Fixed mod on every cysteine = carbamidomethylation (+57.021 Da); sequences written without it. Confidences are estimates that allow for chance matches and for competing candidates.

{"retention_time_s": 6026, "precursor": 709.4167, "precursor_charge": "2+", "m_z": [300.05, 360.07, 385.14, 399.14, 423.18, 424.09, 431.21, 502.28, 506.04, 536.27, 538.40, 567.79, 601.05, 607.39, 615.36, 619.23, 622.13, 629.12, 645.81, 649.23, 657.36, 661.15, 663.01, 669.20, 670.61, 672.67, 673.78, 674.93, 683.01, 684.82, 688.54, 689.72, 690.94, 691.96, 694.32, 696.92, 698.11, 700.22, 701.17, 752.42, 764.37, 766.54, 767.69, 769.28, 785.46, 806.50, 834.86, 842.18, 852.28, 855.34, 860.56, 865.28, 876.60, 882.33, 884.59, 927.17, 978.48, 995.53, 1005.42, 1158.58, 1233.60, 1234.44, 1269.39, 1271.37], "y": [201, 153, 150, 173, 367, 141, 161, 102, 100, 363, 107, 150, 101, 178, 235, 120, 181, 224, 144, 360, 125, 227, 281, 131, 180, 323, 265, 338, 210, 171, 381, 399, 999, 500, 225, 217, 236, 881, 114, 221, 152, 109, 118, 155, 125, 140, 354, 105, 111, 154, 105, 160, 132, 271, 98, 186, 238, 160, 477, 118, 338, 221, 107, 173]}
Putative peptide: IADIENLIIYLK (confidence 0.50); IADIENLILYLK (confidence 0.50)
The sequence fits with Ile and with Leu.
Measured neutral mass: 1416.819 Da
Fragment ions (top candidate):
y3: 423.18
y4: 536.27
y5: 649.23
y8: 1005.42
y10: 1233.60
b3: 300.05
b7: 769.28
b8: 882.33
b9: 995.53
b10: 1158.58
b8-17: 865.28
b9-17: 978.48
a4: 385.14
prec-18(2+): 700.22
y3 M+1: 424.09
y10 M+1: 1234.44

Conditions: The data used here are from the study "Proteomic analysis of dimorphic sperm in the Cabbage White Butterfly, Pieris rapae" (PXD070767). Sample from Pieris rapae rapae. Conditions of this sample: health: wild-caught adult male. Protein digestion was performed with trypsin. Instrument and fragmentation method: Orbitrap Fusion Lumos, CID. Low-resolution MS/MS; allow 0.5 m/z on fragment masses.